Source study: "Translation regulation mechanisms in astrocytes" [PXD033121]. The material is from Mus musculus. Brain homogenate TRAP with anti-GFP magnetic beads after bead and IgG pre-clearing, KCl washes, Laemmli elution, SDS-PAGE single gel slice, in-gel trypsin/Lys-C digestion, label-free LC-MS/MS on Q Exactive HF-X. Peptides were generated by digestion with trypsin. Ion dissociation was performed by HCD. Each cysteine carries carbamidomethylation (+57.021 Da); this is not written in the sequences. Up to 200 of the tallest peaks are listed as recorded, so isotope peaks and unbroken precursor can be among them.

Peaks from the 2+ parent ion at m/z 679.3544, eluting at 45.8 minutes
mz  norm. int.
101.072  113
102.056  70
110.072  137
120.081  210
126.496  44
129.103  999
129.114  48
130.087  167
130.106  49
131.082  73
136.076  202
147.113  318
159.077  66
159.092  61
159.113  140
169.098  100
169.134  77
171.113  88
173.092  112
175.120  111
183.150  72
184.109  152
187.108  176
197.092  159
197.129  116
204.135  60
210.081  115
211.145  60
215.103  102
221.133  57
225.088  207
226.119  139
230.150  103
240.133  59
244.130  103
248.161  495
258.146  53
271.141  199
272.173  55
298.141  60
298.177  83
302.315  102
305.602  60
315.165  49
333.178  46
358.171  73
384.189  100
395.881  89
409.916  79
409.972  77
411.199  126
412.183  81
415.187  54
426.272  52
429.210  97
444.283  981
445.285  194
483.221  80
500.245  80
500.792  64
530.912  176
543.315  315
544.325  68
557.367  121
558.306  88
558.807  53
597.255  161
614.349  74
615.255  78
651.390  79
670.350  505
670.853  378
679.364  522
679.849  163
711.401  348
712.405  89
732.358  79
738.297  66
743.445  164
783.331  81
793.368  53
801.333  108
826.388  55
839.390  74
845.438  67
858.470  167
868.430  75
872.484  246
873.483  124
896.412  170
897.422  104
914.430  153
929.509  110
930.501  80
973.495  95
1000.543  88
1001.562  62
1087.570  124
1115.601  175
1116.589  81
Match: [Acetyl]-AEDKEWIPVTK
Reliability: 0.90
Mods: acetylation on the N-terminus; Molecular formula: C62H96N14O20; Calculated monoisotopic mass: 1356.6925 Da; Precursor mass error: +1.3 ppm; Explained intensity: 49%; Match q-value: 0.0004; From protein: Small ribosomal subunit protein uS5 (Rps2, P25444); Position in protein: 55-65; Neutral mass: 1356.694 Da; Residues the ladder does not order: A1-E2, P8-V9
Peak assignments:
| m/z | ion |
|---|---|
| 147.11 | y1 |
| 248.16 | y2 |
| 444.28 | y4 |
| 557.37 | y5 |
| 743.45 | y6 |
| 872.48 | y7 |
| 500.79 | y8^2 |
| 1115.60 | y9 |
| 558.31 | y9^2 |
| 615.26 | b5 |
| 801.33 | b6 |
| 914.43 | b7 |
| 129.10 | y1-H2O |
| 130.09 | y1-NH3 |
| 230.15 | y2-H2O |
| 426.27 | y4-H2O |
| 225.09 | b2-H2O |
| 597.26 | b5-H2O |
| 783.33 | b6-H2O |
| 896.41 | b7-H2O |
| 215.10 | a2 |
| 670.35 | parent-H2O^2 |
| 298.18 | internal PVT |
| 411.20 | internal EWI-H2O |
| 429.21 | internal EWI |
| 102.06 | immonium E |
| 159.09 | immonium W |
| 130.11 | y1-H2O M+1 |
| 445.29 | y4 M+1 |
| 558.81 | y9^2 M+1 |
| 670.85 | parent-H2O^2 M+1 |
| 873.48 | y7 M+1 |
| 897.42 | b7-H2O M+1 |